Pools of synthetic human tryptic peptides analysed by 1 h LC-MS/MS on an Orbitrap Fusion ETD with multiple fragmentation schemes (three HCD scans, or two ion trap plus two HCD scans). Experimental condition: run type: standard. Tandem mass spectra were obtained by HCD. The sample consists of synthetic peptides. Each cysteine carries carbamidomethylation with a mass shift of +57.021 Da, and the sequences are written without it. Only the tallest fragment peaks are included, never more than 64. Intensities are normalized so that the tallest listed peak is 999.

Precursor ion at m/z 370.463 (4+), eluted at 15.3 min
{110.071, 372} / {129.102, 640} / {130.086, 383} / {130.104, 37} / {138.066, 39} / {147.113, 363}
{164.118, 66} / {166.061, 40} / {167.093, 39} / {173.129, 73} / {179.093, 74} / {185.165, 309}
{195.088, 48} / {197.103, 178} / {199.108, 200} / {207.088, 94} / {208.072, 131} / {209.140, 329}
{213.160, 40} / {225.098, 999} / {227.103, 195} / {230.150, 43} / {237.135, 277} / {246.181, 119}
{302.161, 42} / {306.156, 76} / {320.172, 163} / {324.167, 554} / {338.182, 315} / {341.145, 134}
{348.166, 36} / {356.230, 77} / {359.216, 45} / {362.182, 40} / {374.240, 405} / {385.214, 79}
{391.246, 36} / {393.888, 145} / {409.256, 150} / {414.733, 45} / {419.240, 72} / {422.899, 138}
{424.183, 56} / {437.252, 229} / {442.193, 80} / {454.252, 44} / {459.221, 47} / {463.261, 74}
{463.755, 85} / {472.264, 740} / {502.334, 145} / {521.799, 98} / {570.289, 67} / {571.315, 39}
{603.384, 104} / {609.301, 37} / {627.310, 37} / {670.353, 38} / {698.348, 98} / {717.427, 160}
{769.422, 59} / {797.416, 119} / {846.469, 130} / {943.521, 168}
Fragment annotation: 147.113 y1, 246.181 y2, 374.240 y4, 502.334 y5, 603.384 y6, 717.427 y7, 359.216 y7++, 846.469 y8, 943.521 y9, 472.264 y9++, 521.799 y10++, 393.888 y11+++, 422.899 y12+++, 213.160 b2, 437.252 b4, 129.102 y1-H2O, 130.086 y1-NH3, 356.230 y4-H2O, 414.733 y8-H2O++, 463.261 y9-H2O++, 463.755 y9-NH3++, 419.240 b4-H2O, 185.165 a2, 409.256 a4, 197.103 int SH-CO, 199.108 int PE-CO, 207.088 int SH-H2O, 209.140 int HV-CO, 225.098 int SH, 227.103 int PE, 230.150 int TK, 237.135 int HV, 306.156 int SHV-H2O, 320.172 int ISH-H2O, 324.167 int SHV, 338.182 int ISH, 341.145 int PEN, 442.193 int PENT, 570.289 int PENTK, 627.310 int PENTKG, 110.071 imm. H
Proposed sequence: VISHVPENTKGAVK
Reliability: 99%
Other candidates: none
Mods: none | Elemental formula: C65H111N19O20 | Monoisotopic mass: 1477.8253 Da | Explained intensity: 87% | Backbone bonds with an ion: 11 of 13 | Observed mass: 1477.823 Da